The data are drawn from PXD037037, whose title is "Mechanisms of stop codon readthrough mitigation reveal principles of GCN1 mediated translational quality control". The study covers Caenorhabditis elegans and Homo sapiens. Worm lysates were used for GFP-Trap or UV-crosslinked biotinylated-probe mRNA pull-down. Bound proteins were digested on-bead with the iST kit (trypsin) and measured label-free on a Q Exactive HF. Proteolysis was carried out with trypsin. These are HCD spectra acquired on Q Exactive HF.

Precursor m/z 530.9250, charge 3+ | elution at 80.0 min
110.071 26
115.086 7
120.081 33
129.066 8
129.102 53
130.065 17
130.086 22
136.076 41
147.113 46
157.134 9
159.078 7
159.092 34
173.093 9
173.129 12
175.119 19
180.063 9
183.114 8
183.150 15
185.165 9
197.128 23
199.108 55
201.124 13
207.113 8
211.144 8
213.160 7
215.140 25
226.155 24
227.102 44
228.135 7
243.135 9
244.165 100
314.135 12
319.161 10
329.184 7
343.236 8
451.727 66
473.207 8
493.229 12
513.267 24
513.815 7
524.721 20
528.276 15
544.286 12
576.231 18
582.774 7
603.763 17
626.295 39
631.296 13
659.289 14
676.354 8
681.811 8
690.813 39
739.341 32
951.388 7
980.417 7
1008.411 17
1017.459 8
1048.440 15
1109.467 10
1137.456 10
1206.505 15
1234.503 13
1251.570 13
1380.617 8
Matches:
* IPESFDSRDNWPK - 99%
PTMs: none
Precursor error: +3.6 ppm
Intensity explained: 59%
Cleavages seen: 9 of 12
Protein: Cathepsin B-like cysteine proteinase 6 (cpr-6, P43510)
Position in protein: 105-117
Precursor neutral mass: 1589.753 Da
Cleavage: one end was not made by the enzyme
Interpreted peaks: 120.081: imm(F), 129.102: y1-H2O, 130.086: y1-NH3, 147.113: y1, 159.092: imm(W), 183.150: a2, 199.108: PE-CO internal, 207.113: y3-NH3^2, 211.144: b2, 226.155: y2-H2O, 227.102: PE internal, 244.165: y2, 314.135: PES internal, 451.727: y7^2, 473.207: SRDN internal, 493.229: y12^3, 544.286: y4, 576.231: PESFD internal, 582.774: y9^2, 626.295: y10^2, 681.811: y11-H2O^2, 690.813: y11^2, 739.341: y12^2, 1017.459: y8, 1251.570: y10, 1380.617: y11